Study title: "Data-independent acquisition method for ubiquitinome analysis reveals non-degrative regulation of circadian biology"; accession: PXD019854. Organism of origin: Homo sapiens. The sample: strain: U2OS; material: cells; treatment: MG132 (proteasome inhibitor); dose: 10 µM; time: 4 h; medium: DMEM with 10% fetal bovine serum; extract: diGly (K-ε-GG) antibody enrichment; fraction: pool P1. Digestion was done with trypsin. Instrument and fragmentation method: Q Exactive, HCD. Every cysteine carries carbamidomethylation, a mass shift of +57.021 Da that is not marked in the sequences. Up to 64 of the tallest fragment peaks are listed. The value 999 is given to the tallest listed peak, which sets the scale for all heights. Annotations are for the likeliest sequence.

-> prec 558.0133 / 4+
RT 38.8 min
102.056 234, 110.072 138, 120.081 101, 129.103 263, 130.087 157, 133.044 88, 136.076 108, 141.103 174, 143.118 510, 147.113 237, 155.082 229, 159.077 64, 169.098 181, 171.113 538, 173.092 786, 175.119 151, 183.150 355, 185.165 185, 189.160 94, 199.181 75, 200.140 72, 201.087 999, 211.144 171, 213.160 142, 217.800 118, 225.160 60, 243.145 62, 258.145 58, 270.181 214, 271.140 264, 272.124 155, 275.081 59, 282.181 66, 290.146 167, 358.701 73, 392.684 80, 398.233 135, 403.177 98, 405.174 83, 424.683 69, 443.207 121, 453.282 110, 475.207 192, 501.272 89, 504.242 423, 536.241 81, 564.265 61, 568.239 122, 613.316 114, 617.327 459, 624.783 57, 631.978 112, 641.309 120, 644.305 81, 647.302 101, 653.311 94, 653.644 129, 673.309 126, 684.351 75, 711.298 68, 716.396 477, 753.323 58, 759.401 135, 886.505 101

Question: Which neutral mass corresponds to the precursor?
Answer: 2228.024 Da, i.e. (m/z − 1.00728) × 4.

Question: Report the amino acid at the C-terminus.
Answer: Residue: lysine (K).

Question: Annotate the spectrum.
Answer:
y1+ 147.11
y5+ 564.27
y6+ 711.30
y7++ 424.68
y8++ 475.21
y10++ 568.24
y11++ 624.78
y12++ 673.31
y13++ 753.32
y16+++ 653.31
b2+ 201.09
b3+ 272.12
y1-H2O+ 129.10
y1-NH3+ 130.09
y2-H2O+ 258.15
y6-CH4SO+ 647.30
y7-CH4SO++ 392.68
y8-CH4SO++ 443.21
y10-CH4SO++ 536.24
y12-CH4SO++ 641.31
a2+ 173.09
int. APL 282.18
int. PLK(gg) 453.28
int. PLK(gg)C 613.32
imm E 102.06
imm H 110.07
imm C(cam) 133.04
y16+++ 13C 653.64

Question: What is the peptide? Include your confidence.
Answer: AEAPLK(gg)CPLADTHM(ox)NSSEK [99%]

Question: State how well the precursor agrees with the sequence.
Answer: The computed m/z is 558.0123; the error is therefore +1.8 ppm.

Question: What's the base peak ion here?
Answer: You are looking at b2+ at m/z 201.087, which corresponds to the first 2 residues (AE), charge 1+.